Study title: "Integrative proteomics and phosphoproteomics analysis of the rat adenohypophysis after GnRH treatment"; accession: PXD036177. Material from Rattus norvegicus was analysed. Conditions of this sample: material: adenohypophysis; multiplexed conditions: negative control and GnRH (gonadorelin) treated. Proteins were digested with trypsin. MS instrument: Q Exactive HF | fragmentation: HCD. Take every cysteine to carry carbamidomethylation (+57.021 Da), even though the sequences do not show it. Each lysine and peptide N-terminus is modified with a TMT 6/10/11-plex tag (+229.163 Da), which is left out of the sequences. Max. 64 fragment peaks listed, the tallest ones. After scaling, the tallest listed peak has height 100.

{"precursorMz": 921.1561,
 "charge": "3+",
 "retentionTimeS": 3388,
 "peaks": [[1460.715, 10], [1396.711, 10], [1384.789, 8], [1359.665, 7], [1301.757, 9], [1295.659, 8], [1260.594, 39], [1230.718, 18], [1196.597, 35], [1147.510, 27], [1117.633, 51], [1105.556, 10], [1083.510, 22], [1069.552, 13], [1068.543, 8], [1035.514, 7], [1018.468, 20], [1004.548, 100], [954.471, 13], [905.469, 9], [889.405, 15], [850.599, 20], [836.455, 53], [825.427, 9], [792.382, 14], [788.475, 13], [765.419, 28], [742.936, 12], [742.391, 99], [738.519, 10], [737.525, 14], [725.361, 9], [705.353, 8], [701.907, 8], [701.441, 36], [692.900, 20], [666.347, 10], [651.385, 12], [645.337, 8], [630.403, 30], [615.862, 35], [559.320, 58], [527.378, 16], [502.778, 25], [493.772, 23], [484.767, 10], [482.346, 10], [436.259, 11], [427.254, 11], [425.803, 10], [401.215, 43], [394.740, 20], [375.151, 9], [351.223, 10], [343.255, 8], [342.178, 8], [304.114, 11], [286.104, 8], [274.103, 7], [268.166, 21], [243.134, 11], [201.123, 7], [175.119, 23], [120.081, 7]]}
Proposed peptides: {"LSTVASTDILATVLEEM(+15.99)PPFPER": "confident, 99%"}
Chemical formula: C120[13C]4H202N27[15N]O40S | Monoisotopic mass: 2760.4458 Da | Precursor mass error: +0.2 ppm | Intensity explained: 57% | Cleavages seen: 16 of 22 | Neutral mass: 2760.446 Da | Order not shown by the fragments: S2-V4, T7-D8, E16-M17, P19-F20, P21-E22
Fragment ions:
1004.548	b8+
742.391	y6+
1117.633	b9+
401.215	y3+
1260.594	y10+
701.441	b5+
1196.597	y10-CH4SO+
630.403	b4+
1147.510	y9+
175.119	y1+
1083.510	y9-CH4SO+
1018.468	y8+
1230.718	b10+
788.475	b6+
954.471	y8-CH4SO+
304.114	internal STD
243.134	internal LE
1396.711	y12-CH4SO+
1460.715	y12+
1301.757	b11+
825.427	y7-CH4SO+
375.151	internal ASTD
725.361	y6-NH3+
343.255	b1+
645.337	y5+
1384.789	b12-H2O+
286.104	internal STD-H2O
1295.659	y11-CH4SO+
1359.665	y11+
201.123	internal TV
120.081	F immonium